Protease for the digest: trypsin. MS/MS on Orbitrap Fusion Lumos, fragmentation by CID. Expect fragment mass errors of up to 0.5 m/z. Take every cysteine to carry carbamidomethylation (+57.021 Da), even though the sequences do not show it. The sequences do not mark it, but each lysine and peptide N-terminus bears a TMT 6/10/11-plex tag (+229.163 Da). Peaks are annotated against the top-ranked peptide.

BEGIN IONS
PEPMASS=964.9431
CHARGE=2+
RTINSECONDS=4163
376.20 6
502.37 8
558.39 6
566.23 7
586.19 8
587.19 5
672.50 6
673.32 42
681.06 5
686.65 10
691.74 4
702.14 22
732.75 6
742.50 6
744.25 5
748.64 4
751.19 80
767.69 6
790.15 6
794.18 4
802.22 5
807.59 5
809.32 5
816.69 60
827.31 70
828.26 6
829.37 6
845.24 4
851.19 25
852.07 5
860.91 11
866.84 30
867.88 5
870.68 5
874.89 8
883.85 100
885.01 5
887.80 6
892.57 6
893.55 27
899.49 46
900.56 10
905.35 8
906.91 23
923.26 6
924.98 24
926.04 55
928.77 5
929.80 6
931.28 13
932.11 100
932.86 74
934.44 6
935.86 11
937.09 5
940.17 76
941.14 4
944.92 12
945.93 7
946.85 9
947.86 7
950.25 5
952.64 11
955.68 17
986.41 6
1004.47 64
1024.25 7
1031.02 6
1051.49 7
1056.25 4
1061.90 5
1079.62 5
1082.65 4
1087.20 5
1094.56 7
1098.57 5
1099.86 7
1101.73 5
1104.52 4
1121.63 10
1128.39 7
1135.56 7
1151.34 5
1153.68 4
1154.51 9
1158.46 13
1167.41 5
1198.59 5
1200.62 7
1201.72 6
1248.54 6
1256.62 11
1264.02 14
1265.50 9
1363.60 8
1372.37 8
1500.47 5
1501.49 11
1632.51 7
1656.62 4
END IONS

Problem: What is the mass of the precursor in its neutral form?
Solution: 1927.872 Da [(m/z − 1.00728) × 2].

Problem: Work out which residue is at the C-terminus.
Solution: Residue: arginine (R).

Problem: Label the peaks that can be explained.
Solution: b4 (558.39), y4 (566.23), b5 (673.32), y11++ (686.65), b6 (744.25), y6 (794.18), b7-H3PO4 (827.31), b7-H3PO4 isotope (828.26), precursor-H2O++ (955.68), y8-H2O (986.41), y8 (1004.47), b9 (1135.56), y10-H3PO4 (1158.46), y9-H2O (1167.41), b10 (1248.54), y10 (1256.62), b11-H3PO4 (1265.50), b11 (1363.60), b14-H3PO4 (1656.62)

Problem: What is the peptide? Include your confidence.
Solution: SIAGDAT(+79.97)PLLDEM(+15.99)DR
Probability: 99%

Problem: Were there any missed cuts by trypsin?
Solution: None were missed.

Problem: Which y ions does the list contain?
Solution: y4, y6, y8, y10 and y11.

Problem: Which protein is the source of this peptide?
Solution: Transcription elongation factor SPT6 (SUPT6H, Q7KZ85), residues 1712 to 1726.

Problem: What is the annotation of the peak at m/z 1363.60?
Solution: The peak at m/z 1363.60 belongs to b11, i.e. the first 11 residues (SIAGDATPLLD), charge 1+.